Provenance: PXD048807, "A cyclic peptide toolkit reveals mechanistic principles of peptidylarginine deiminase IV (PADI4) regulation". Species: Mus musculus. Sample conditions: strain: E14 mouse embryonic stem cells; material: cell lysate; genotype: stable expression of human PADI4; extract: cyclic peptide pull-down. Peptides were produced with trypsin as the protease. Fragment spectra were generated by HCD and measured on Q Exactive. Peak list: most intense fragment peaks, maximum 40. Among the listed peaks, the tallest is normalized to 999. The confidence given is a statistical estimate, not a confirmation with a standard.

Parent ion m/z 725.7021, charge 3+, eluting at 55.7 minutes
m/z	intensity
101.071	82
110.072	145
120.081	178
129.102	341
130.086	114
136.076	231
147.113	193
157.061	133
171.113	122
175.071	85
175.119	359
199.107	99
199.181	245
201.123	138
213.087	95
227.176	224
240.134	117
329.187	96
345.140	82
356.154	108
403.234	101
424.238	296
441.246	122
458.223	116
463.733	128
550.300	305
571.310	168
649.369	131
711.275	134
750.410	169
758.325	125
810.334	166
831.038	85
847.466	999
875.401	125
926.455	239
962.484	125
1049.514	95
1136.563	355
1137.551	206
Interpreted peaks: 175.119 (y1 +R); 403.234 (y3 +LD); 550.300 (y4 +F); 649.369 (y5 +V); 750.410 (y6 +T); 847.466 (y7 +P); 424.238 (y7 2+); 962.484 (y8 +D); 1049.514 (y9 +S); 1136.563 (y10 +S); 227.176 (b2 +LL); 571.310 (b5 +SQE); 926.455 (b9); 199.181 (a2); 157.061 (internal-SS-H2O); 171.113 (internal-GI); 175.071 (internal-SS); 199.107 (internal-PT); 201.123 (internal-LS); 213.087 (internal-DP); 345.140 (internal-SQE); 356.154 (internal-PSNG); 458.223 (internal-LSQE); 101.071 (immonium Q); 120.081 (immonium F)
Sequence: LLSQEPSNGISSDPTVFLDR (prob. 99%)
Molecular formula: C94H151N25O34 | Precursor mass error: -0.5 ppm | Explained intensity: 68% | Bond coverage: 12 of 19 | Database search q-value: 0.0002 | Organism: Mus musculus | Precursor neutral mass: 2174.084 Da | Order not fixed by the main ion series: S3-E5, P6-G9, L18-D19